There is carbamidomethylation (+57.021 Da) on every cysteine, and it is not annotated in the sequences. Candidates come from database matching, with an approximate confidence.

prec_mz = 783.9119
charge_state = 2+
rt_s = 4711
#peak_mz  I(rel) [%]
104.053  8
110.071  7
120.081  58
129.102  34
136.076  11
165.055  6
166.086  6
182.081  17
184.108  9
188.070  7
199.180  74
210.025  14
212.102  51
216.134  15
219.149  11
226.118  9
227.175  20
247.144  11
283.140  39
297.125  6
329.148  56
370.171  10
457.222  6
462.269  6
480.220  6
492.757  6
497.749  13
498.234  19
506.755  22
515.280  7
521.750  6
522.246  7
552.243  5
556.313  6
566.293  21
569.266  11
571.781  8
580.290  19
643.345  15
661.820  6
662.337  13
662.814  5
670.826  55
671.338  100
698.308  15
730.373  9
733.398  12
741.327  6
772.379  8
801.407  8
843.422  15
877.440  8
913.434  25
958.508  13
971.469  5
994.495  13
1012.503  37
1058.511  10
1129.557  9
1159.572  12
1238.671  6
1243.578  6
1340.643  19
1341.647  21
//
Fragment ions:
y1 +Y	182.08
y2 +F	329.15
y4 +KV	556.31
y5 +S	643.35
y6 +E	772.38
y7 +A	843.42
y9 +SQ	1058.51
y10 +A	1129.56
y12 +PN	1340.64
y12++	670.83
b2 +LI	227.18
b12	1238.67
y12-H2O++	661.82
a2	199.18
int PNA	283.14
int PNAS	370.17
int SKVF	462.27
int PNASQA	569.27
Imm-F	120.08
Imm-Y	136.08
y12 isotope	1341.65
Proposed peptides:
1) LIPNASQAESKVFY, 99%
Molecular formula: C72H111N17O22 | Calculated monoisotopic mass: 1565.8090 Da | Precursor mass error: +0.2 ppm | Share of listed intensity explained: 43% | Backbone bonds with an ion: 9 of 13 | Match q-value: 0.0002 | Observed mass: 1565.809 Da

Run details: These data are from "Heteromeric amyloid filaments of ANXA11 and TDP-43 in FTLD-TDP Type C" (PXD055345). Sample organism: Homo sapiens. The sample: material: prefrontal cortex, sarkosyl-insoluble filament extract; clinical group: FTLD-TDP type C; extract: sarkosyl-insoluble, chymotrypsin digest; fraction: 4. Digestion protease: chymotrypsin. Spectra were acquired by HCD fragmentation; the instrument was Q Exactive Plus.